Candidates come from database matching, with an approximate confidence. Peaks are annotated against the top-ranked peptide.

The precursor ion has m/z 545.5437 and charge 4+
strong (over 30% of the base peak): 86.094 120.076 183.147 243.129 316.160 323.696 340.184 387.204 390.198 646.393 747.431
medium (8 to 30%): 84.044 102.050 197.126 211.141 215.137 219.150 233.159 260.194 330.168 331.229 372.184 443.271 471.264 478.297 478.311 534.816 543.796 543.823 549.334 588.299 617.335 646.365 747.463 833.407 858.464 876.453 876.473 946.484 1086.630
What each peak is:
260.19: y2
331.23: y3
478.30: y4
549.33: y5
646.39: y6
323.70: y6^2
747.43: y7
876.47: y8
1086.63: y10
243.13: b2
390.20: b3
617.34: b5
833.41: b7
946.48: b8
858.46: y8-18
372.18: b3-18
471.26: b4-18
215.14: a2
183.15: internal-PL-28
211.14: internal-PL
316.16: internal-PAF
340.18: internal-PLE
84.04: immonium E-18
86.09: immonium L/I
Proposed peptides:
1) ELFVQSEIFPLETPAFAIK	0.99
Formula: C105H159N21O29 | Theoretical neutral mass: 2178.1613 Da | Precursor error: -7.1 ppm | Backbone bonds with an ion: 13 of 18 | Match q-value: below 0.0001 | Organism: Homo sapiens | Measured neutral mass: 2178.146 Da

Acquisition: The sample originates from Homo sapiens. Sample conditions: material: induced pluripotent stem cells; strain: 32R1-P32. Enzymatic digestion was performed using trypsin. Acquisition was done on TripleTOF 5600.